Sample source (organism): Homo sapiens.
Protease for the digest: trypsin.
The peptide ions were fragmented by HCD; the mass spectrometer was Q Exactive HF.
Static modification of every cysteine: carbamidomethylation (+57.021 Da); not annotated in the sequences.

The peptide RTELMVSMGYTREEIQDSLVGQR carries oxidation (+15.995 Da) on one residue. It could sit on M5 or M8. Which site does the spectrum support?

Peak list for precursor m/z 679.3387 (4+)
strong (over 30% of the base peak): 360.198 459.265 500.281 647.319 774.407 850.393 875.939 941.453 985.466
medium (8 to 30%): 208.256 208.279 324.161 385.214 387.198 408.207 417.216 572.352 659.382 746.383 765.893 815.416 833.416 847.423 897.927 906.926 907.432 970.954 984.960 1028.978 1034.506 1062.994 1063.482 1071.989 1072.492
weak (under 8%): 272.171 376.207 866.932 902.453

When tested against b(5)^2+ at 324.161, b(5) at 647.319 and y(16)^2+ at 941.453, the placement at M5 holds and the placement at M8 does not. Assigned site M5: RTELM(ox)VSMGYTREEIQDSLVGQR.

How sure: 0.99
Interpreted peaks:
- 324.161: b(5)^2+
- 360.198: y(3)
- 387.198: b(3)
- 408.207: b(7)-H2O^2+
- 417.216: b(7)^2+
- 459.265: y(4)
- 500.281: b(4)
- 572.352: y(5)
- 647.319: b(5)
- 659.382: y(6)
- 746.383: b(6)
- 765.893: y(13)^2+
- 774.407: y(7)
- 815.416: b(7)-H2O
- 833.416: b(7)
- 847.423: y(14)^2+
- 850.393: b(14)^2+
- 866.932: y(15)-H2O^2+
- 875.939: y(15)^2+
- 897.927: b(15)-H2O^2+
- 902.453: y(8)
- 906.926: b(15)^2+
- 907.432: b(15)^2+ 13C
- 941.453: y(16)^2+
- 970.954: b(16)^2+
- 984.960: y(17)^2+
- 985.466: y(17)^2+ 13C
- 1034.506: y(18)^2+
- 1062.994: b(18)-H2O^2+
- 1063.482: b(18)-NH3^2+
- 1071.989: b(18)^2+
- 1072.492: b(18)^2+ 13C